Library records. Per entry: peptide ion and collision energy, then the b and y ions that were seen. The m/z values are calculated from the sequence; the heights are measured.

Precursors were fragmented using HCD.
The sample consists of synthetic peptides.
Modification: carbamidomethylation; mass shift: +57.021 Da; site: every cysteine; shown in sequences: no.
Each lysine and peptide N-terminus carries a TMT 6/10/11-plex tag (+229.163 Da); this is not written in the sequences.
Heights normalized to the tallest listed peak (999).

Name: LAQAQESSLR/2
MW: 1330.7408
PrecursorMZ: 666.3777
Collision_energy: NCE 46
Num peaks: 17
175.119 999 y1
288.203 140 y2
296.158 20 y5 2+
343.254 649 b1
375.235 100 y3
414.291 619 b2
462.267 350 y4
542.350 869 b3
591.310 50 y5
613.387 390 b4
719.368 40 y6
741.446 190 b5
790.405 80 y7
870.488 80 b6
918.464 40 y8
957.520 40 b7
989.501 110 y9

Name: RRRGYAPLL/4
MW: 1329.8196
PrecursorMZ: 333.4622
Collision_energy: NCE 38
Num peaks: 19
132.102 659 y1
193.639 20 b1 2+
233.496 70 b3 3+
252.503 380 b4 3+
271.690 50 b2 2+
306.858 999 b5 3+
315.859 430 y8 3+
330.537 350 b6 3+
349.740 80 b3 2+
362.888 130 b7 3+
378.251 220 b4 2+
386.271 50 b1
395.235 40 y7 2+
459.783 949 b5 2+
473.285 390 y8 2+
495.301 240 b6 2+
542.372 10 b2
543.828 20 b7 2+
576.339 10 y5

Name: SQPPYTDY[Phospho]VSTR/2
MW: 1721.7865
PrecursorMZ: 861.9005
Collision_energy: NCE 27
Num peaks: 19
175.119 100 y1
276.167 20 y2
317.202 190 b1
363.199 60 y3
445.261 999 b2
462.267 20 y4
542.314 40 b3
639.774 80 y10 2+
705.297 220 y5
802.430 60 b5
820.324 30 y6
903.477 20 b6
921.371 50 y7
1018.504 180 b7
1084.435 30 y8
1261.534 40 b8
1278.540 609 y10
1360.602 30 b9
1548.682 30 b11